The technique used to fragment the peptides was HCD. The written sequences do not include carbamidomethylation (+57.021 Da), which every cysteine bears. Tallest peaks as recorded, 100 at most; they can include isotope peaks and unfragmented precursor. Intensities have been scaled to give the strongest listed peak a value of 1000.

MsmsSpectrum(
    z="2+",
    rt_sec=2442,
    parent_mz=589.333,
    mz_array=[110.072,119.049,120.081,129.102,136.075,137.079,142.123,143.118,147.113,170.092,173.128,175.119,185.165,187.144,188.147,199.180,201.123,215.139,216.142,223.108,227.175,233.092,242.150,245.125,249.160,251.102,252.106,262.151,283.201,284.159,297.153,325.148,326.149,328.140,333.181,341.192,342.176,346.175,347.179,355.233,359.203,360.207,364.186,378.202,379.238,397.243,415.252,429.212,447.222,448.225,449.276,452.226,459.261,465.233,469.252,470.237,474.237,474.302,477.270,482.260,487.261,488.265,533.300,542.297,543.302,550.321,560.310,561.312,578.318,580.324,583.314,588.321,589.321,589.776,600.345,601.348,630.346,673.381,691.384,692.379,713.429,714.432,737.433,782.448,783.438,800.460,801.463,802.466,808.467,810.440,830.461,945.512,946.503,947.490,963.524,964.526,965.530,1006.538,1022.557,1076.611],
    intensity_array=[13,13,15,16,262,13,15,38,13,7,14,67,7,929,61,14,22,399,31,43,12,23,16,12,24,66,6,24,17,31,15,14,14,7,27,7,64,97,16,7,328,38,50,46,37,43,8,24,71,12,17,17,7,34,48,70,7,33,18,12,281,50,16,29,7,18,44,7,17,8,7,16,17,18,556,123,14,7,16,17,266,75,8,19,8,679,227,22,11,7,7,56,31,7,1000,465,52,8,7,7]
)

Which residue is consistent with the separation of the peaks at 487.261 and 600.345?
Measured gap 113.084 versus residue mass 113.084: a match to leucine or isoleucine (L/I).

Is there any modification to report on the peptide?
No, there is none to report.

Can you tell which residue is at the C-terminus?
Arginine [R].

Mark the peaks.
y1 +R = 175.119; y2 +S = 262.151; y3 +P = 359.203; y4 +Q = 487.261; y5 +I = 600.345; y6 +L = 713.429; y7 +S = 800.460; y8 +Y = 963.524; y9 +L = 1076.611; b2 +TL = 215.139; b3 +Y = 378.202; b4 +S = 465.233; b5 +L = 578.318; y2-NH3 = 245.125; y3-H2O = 341.192; y3-NH3 = 342.176; y4-H2O = 469.252; y4-NH3 = 470.237; y5-NH3 = 583.314; y7-H2O = 782.448; y7-NH3 = 783.438; y8-H2O = 945.512; y8-NH3 = 946.503; b4-H2O = 447.222; b5-H2O = 560.310; a2 = 187.144; a5 = 550.321; prec-H2O++ = 580.324; internal-SL-CO = 173.128; internal-LI-CO = 199.180; internal-SL = 201.123; internal-YS-CO = 223.108; internal-LI = 227.175; internal-YS-H2O = 233.092; internal-IQ = 242.150; internal-YS = 251.102; internal-LYS-H2O = 346.175; internal-LIQ = 355.233; internal-LYS = 364.186; internal-LYSL = 477.270; imm. Y = 136.075; imm. Y iso1 = 137.079; a2 iso1 = 188.147; b2 iso1 = 216.142; internal-YS iso1 = 252.106; internal-LYS-H2O iso1 = 347.179; y3 iso1 = 360.207; b4-H2O iso1 = 448.225; y4 iso1 = 488.265; b5-H2O iso1 = 561.312; y5 iso1 = 601.348; y6 iso1 = 714.432; y7 iso1 = 801.463; y7 iso2 = 802.466; y8 iso1 = 964.526; y8 iso2 = 965.530

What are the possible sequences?
TLYSLIQPSR
Assignment confidence: high, 99%

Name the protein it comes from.
Natural killer cell receptor 2B4 (CD244, Q9BZW8), residues 315 to 324.

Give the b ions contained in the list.
b2, b3, b4 and b5.

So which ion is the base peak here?
The peak at m/z 963.524 is assigned to y8, which represents the last 8 residues (YSLIQPSR), charge 1+.

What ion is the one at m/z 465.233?
The peak at m/z 465.233 belongs to b4, i.e. the first 4 residues (TLYS), charge 1+.